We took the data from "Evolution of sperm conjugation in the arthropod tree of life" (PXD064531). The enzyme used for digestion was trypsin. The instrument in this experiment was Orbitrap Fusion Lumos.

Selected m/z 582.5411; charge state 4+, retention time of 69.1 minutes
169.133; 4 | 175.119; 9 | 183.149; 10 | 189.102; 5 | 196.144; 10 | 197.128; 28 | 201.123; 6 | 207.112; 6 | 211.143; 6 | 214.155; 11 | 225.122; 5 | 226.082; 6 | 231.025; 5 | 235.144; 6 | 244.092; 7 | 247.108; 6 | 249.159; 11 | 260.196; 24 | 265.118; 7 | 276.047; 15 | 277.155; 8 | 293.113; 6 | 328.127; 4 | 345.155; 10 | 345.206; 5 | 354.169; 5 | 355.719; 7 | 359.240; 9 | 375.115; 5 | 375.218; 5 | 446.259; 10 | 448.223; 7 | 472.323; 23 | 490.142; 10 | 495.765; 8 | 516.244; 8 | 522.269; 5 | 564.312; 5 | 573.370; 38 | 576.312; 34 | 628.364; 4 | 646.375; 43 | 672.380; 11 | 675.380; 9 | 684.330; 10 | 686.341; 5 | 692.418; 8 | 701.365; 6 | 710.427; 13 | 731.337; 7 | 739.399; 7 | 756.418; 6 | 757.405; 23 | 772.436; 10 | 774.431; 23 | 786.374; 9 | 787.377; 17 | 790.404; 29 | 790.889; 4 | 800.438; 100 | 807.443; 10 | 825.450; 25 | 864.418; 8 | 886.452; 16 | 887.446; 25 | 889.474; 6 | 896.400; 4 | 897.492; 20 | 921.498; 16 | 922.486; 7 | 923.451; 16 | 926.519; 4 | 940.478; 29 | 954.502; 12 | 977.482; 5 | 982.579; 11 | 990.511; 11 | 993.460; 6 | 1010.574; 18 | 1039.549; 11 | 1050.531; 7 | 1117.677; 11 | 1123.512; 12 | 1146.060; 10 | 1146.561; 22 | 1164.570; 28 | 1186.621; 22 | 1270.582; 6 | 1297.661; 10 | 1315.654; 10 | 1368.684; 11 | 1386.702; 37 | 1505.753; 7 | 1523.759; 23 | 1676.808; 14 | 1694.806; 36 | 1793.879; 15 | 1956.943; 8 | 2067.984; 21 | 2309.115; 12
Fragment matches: y(1) = 175.12 | y(3) = 359.24 | y(4) = 472.32 | y(5) = 573.37 | y(6) = 710.43 | y(6)++ = 355.72 | y(7) = 825.45 | y(8) = 940.48 | y(9) = 1039.55 | y(10) = 1186.62 | y(11) = 1315.65 | y(12) = 1386.70 | y(13) = 1523.76 | y(14)++ = 790.89 | y(15) = 1694.81 | y(16) = 1793.88 | y(17) = 1956.94 | y(6)-H2O = 692.42 | y(7)-H2O = 807.44 | y(8)-H2O = 922.49 | y(11)-H2O = 1297.66 | y(12)-H2O = 1368.68 | y(13)-H2O = 1505.75 | y(15)-H2O = 1676.81 | y(18)-H2O = 2067.98 | b(2)-NH3 = 225.12 | b(3)-NH3 = 354.17 | b(4)-H2O = 516.24 | b(7)-H2O = 786.37 | b(8)-H2O = 923.45 | b(10)-H2O = 1123.51 | b(11)-H2O = 1270.58 | a(2) = 214.16
Top candidate: QIEYVNGHAEFVDDHTILAR (near certain)
Chemical formula: C103H155N29O33
Calculated monoisotopic mass: 2326.1342 Da
Error: +0.5 ppm
Explained intensity: 36%
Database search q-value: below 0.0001
Measured neutral mass: 2326.135 Da
Order taken from the database: Q1-E3, L18-A19